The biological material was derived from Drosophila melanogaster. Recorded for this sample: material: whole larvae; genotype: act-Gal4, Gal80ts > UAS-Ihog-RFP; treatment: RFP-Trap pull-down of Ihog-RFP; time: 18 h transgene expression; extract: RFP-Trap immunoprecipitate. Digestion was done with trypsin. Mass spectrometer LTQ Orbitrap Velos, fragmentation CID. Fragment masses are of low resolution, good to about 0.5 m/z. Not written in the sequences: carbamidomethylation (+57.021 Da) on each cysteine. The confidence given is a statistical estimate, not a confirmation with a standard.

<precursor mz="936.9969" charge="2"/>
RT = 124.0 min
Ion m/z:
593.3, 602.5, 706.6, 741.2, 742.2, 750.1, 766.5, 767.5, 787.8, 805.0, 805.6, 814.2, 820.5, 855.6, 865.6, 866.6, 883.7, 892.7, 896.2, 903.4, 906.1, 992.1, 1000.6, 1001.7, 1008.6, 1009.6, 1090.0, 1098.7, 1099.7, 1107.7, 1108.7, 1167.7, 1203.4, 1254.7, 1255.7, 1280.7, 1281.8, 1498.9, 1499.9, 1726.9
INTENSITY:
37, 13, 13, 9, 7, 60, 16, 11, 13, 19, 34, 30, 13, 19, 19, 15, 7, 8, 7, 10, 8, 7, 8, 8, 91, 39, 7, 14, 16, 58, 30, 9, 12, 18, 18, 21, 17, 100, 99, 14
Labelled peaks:
593.3 y5
706.6 y6 +L
820.5 y7 +N
1008.6 y9 +ST
1107.7 y10 +V
1254.7 y11 +F
1498.9 y13 +PF
750.1 y13++
814.2 y14++ +Q
766.5 b6
865.6 b7 +V
1167.7 b10 +STN
1280.7 b11 +L
1726.9 b15
741.2 y13-H2O++
805.0 y14-H2O++
602.5 b5-NH3
1009.6 y9 isotope
1108.7 y10 isotope
1255.7 y11 isotope
1281.8 b11 isotope
1499.9 y13 isotope
Candidate: VFQPFFVSTNLPYSVK
Conf.: confident, 99%
Mods: none | Elemental formula: C92H133N19O23 | Share of listed intensity explained: 78% | Bonds covered: 9 of 15 | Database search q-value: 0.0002 | Observed mass: 1871.979 Da | Order taken from the database: V1-F2, P4-F5, S8-T9, P12-V15